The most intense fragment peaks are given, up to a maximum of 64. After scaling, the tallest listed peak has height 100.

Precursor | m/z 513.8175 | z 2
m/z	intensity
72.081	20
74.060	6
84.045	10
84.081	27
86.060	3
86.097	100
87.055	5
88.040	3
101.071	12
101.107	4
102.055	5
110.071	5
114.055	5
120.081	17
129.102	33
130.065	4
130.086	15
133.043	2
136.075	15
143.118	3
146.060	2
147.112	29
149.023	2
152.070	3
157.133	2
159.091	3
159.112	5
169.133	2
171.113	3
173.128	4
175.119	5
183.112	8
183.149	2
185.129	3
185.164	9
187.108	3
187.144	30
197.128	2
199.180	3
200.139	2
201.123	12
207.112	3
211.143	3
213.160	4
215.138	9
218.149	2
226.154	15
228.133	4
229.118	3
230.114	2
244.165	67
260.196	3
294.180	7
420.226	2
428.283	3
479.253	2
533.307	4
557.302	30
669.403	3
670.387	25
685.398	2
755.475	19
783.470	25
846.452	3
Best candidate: RTIADIIPK [95%]
PTMs: none | Calculated monoisotopic mass: 1025.6233 Da | Share of listed intensity explained: 69% | Backbone bonds with an ion: 4 of 8 | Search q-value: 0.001 | Source protein: Vacuolar protein sorting-associated protein 1 (VPS1, P21576) | Location: 634-642 | Organism: Saccharomyces cerevisiae | Neutral mass: 1025.620 Da | Order taken from the database: R1-D5
Peak annotations:
72.081	20	?
74.060	6	immonium T
84.045	10	?
84.081	27	immonium K-NH3
86.060	3	?
86.097	100	immonium L/I
87.055	5	?
88.040	3	immonium D
101.071	12	?
101.107	4	immonium K
102.055	5	?
110.071	5	?
114.055	5	?
120.081	17	?
129.102	33	y1-H2O
130.065	4	?
130.086	15	y1-NH3
133.043	2	?
136.075	15	?
143.118	3	?
146.060	2	?
147.112	29	y1
149.023	2	?
152.070	3	?
157.133	2	internal IA-CO
159.091	3	?
159.112	5	?
169.133	2	?
171.113	3	?
173.128	4	?
175.119	5	?
183.112	8	?
183.149	2	internal IP-CO
185.129	3	internal IA
185.164	9	?
187.108	3	?
187.144	30	internal TI-CO
197.128	2	internal TI-H2O
199.180	3	?
200.139	2	?
201.123	12	internal DI-CO
207.112	3	?
211.143	3	internal IP
213.160	4	?
215.138	9	internal TI
218.149	2	?
226.154	15	y2-H2O
228.133	4	?
229.118	3	internal DI
230.114	2	?
244.165	67	y2
260.196	3	?
294.180	7	?
420.226	2	?
428.283	3	?
479.253	2	?
533.307	4	?
557.302	30	b5
669.403	3	?
670.387	25	b6
685.398	2	?
755.475	19	a7
783.470	25	b7
846.452	3	?

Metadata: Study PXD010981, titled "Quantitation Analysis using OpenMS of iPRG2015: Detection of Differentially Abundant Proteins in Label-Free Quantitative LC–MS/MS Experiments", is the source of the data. Organism(s): Saccharomyces cerevisiae. Conditions of this sample: strain: S288c (ATCC 204508); material: tryptic digest of whole cells with spiked-in protein digests; spike-in mixture: sample 1. Proteins were proteolysed with trypsin. Instrument: Q Exactive, HCD.